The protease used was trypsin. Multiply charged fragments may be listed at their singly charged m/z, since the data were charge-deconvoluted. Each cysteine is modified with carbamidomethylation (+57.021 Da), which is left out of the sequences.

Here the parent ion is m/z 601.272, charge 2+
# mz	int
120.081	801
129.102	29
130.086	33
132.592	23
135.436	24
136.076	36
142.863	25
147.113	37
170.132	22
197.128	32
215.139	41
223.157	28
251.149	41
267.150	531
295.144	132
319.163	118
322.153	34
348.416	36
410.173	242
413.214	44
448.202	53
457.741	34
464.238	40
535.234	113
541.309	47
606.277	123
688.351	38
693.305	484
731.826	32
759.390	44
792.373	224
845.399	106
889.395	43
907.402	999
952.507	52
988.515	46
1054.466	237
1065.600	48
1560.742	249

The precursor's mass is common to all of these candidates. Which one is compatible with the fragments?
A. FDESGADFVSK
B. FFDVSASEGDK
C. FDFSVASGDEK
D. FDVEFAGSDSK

Candidate B: FFDVSASEGDK.

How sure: 99%
Matched peaks: {"immonium F": 120.081, "y1-H2O": 129.102, "y1-NH3": 130.086, "y1": 147.113, "a2": 267.150, "b2": 295.144, "y3": 319.163, "b3": 410.173, "y4": 448.202, "y5": 535.234, "y6": 606.277, "y7": 693.305, "y8": 792.373, "y9-H2O": 889.395, "y9": 907.402, "y10": 1054.466}